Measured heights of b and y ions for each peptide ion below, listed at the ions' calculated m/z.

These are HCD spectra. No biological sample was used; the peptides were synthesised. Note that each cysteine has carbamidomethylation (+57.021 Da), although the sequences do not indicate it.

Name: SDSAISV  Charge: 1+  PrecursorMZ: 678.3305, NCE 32
203.066;0.213 (b(2))
205.118;0.197 (y(2))
290.098;0.492 (b(3))
318.202;0.098 (y(3))
361.135;1.000 (b(4))
474.219;0.197 (b(5))
561.251;0.049 (b(6))

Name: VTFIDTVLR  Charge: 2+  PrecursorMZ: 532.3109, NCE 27
175.119;0.050 (y(1))
201.123;0.470 (b(2))
288.203;0.040 (y(2))
348.192;0.080 (b(3))
387.271;0.040 (y(3))
432.253;0.160 (y(7)^2)
461.276;0.020 (b(4))
482.777;0.070 (y(8)^2)
488.319;0.170 (y(4))
576.303;0.010 (b(5))
603.346;0.820 (y(5))
716.430;0.570 (y(6))
863.499;1.000 (y(7))
964.546;0.220 (y(8))

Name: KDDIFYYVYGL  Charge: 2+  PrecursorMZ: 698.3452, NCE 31
132.102;0.520 (y(1))
189.123;1.000 (y(2))
244.129;0.090 (b(2))
352.187;0.610 (y(3))
359.156;0.100 (b(3))
472.240;0.110 (b(4))
473.221;0.050 (b(7)^2)
619.309;0.210 (b(5))
782.372;0.540 (b(6))
945.435;0.710 (b(7))
1044.504;0.860 (b(8))
1207.567;0.130 (b(9))
1264.589;0.060 (b(10))

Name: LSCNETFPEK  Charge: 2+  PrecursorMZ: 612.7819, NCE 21
147.113;0.090 (y(1))
201.123;0.320 (b(2))
276.155;0.060 (y(2))
361.154;0.080 (b(3))
373.208;1.000 (y(3))
475.197;0.040 (b(4))
512.724;0.910 (y(8)^2)
520.277;0.260 (y(4))
556.240;0.490 (y(9)^2)
621.324;0.260 (y(5))
705.287;0.090 (b(6))
750.367;0.130 (y(6))
852.356;0.280 (b(7))
864.410;0.330 (y(7))
1024.440;0.510 (y(8))
1078.451;0.060 (b(9))
1111.472;0.280 (y(9))

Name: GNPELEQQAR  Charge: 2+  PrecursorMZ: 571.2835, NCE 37
172.072;0.100 (b(2))
175.119;0.130 (y(1))
246.156;0.100 (y(2))
269.124;0.030 (b(3))
374.215;0.100 (y(3))
485.751;0.300 (y(8)^2)
502.273;0.330 (y(4))
631.316;0.580 (y(5))
744.400;1.000 (y(6))
873.442;0.580 (y(7))
970.495;0.400 (y(8))

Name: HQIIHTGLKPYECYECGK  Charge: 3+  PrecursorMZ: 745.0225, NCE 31
147.113;0.130 (y(1))
204.134;0.240 (y(2))
266.125;0.730 (b(2))
315.180;0.070 (b(5)^2)
364.165;0.450 (y(3))
365.703;0.050 (b(6)^2)
379.209;0.290 (b(3))
394.214;0.220 (b(7)^2)
450.756;0.250 (b(8)^2)
492.293;0.310 (b(4))
493.208;0.080 (y(4))
514.804;0.320 (b(9)^2)
603.234;0.320 (y(9)^2)
629.352;0.210 (b(5))
656.271;0.160 (y(5))
667.281;0.050 (y(10)^2)
787.421;0.150 (b(7))
816.302;0.210 (y(6))
871.387;0.190 (y(14)^2)
900.505;0.230 (b(8))
927.929;0.050 (y(15)^2)
945.344;0.220 (y(7))
984.471;0.190 (y(16)^2)
1028.600;0.080 (b(9))
1048.501;0.070 (y(17)^2)
1108.407;0.140 (y(8))
1205.460;1.000 (y(9))
1333.555;0.070 (y(10))

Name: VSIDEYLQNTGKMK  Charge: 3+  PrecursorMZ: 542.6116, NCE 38
147.113;0.710 (y(1))
187.108;0.790 (b(2))
278.153;0.530 (y(2))
406.248;0.220 (y(3))
415.219;0.040 (b(4))
460.255;0.120 (y(8)^2)
463.270;0.580 (y(4))
541.787;0.160 (y(9)^2)
544.261;0.060 (b(5))
564.317;0.610 (y(5))
606.308;0.150 (y(10)^2)
663.822;0.150 (y(11)^2)
678.360;1.000 (y(6))
720.364;0.060 (y(12)^2)
806.419;0.820 (y(7))
919.503;0.910 (y(8))
1082.566;0.390 (y(9))
1211.609;0.170 (y(10))
1326.636;0.400 (y(11))

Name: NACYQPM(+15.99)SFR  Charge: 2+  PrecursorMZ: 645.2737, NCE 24
175.119;0.030 (y(1))
186.087;0.150 (b(2))
322.187;0.030 (y(2))
346.118;0.350 (b(3))
391.187;0.010 (y(6)^2)
409.219;0.050 (y(3))
509.181;0.080 (b(4))
552.734;0.350 (y(8)^2)
556.255;0.020 (y(4))
588.252;0.070 (y(9)^2)
637.240;0.150 (b(5))
653.308;1.000 (y(5))
781.366;0.350 (y(6))
944.429;0.460 (y(7))
1104.460;0.280 (y(8))

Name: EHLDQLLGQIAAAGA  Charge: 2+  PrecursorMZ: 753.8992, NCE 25
147.076;0.130 (y(2))
218.114;0.400 (y(3))
289.151;0.250 (y(4))
360.188;0.210 (y(5))
473.272;0.150 (y(6))
517.767;0.330 (b(9)^2)
574.309;0.700 (b(10)^2)
601.330;0.200 (y(7))
609.828;1.000 (b(11)^2)
623.278;0.090 (b(5))
645.346;0.680 (b(12)^2)
658.352;0.130 (y(8))
680.865;0.350 (b(13)^2)
709.375;0.280 (b(14)^2)
736.362;0.270 (b(6))
849.446;0.340 (b(7))
1034.526;0.580 (b(9))
1147.611;0.320 (b(10))
1218.648;0.350 (b(11))
1289.685;0.280 (b(12))

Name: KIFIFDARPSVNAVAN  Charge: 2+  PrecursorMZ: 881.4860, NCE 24
133.061;0.030 (y(1))
204.098;0.070 (y(2))
242.186;0.070 (b(2))
303.166;0.030 (y(3))
374.203;0.010 (y(4))
389.255;0.050 (b(3))
488.246;0.020 (y(5))
502.339;0.090 (b(4))
649.407;0.060 (b(5))
694.888;0.060 (b(12)^2)
730.406;0.360 (b(13)^2)
760.896;0.010 (y(14)^2)
764.434;0.160 (b(6))
771.400;0.130 (y(8))
779.941;0.940 (b(14)^2)
815.459;1.000 (b(15)^2)
835.471;0.020 (b(7))
927.501;0.030 (y(9))
991.572;0.130 (b(8))
998.538;0.160 (y(10))
1113.565;0.070 (y(11))
1260.633;0.100 (y(12))
1274.726;0.030 (b(11))
1373.717;0.030 (y(13))
1388.769;0.020 (b(12))
1459.806;0.020 (b(13))
1520.786;0.030 (y(14))

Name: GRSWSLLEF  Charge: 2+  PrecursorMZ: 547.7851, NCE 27
166.086;0.620 (y(1))
295.129;0.140 (y(2))
344.182;0.030 (b(6)^2)
400.724;0.090 (b(7)^2)
408.213;0.040 (y(3))
465.246;0.050 (b(8)^2)
487.241;0.040 (b(4))
574.273;0.070 (b(5))
687.357;0.620 (b(6))
800.441;1.000 (b(7))
929.484;0.890 (b(8))